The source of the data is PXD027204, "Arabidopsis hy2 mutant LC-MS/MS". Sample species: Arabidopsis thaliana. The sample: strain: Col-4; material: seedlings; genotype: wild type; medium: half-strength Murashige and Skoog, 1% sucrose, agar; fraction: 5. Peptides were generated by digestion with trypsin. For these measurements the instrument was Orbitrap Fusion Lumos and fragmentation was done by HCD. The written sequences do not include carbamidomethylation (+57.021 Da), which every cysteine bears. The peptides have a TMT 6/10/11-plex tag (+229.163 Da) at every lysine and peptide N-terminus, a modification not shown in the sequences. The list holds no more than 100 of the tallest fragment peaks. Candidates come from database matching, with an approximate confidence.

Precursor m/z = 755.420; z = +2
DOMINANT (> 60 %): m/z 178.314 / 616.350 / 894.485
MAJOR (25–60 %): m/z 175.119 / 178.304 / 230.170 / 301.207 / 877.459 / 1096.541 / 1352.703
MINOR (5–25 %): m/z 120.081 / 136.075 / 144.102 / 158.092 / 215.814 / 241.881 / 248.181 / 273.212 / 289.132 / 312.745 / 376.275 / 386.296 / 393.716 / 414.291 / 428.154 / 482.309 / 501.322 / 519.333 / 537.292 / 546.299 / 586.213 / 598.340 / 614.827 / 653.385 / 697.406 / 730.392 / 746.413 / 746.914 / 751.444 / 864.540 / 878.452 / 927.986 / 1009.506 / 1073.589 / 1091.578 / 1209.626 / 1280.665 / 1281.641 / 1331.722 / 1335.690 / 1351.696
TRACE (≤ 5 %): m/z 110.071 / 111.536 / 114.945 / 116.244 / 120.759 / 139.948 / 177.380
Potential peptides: {"AISN(deam)NFLTLMR": "confident"}
Modified residues: deamidation on N4 | Chemical formula: C64[13C]4H113N16[15N]O19S | Matched intensity: 57% | Bonds covered: 7 of 10 | Observed mass: 1508.825 Da | Residues whose order the peaks leave open: L7-M10
Peak assignments: [(894.49, "y7"), (616.35, "b4"), (230.17, "intact tag"), (175.12, "y1"), (877.46, "b6"), (301.21, "b1"), (1096.54, "y9"), (730.39, "b5"), (1209.63, "y10"), (273.21, "a1"), (414.29, "b2"), (120.08, "imm. F"), (1009.51, "y8"), (746.91, "prec-18^2 iso1"), (386.30, "a2"), (746.41, "prec-18^2"), (289.13, "y2-17"), (501.32, "b3"), (1073.59, "b8-18"), (598.34, "b4-18"), (158.09, "y1-17")]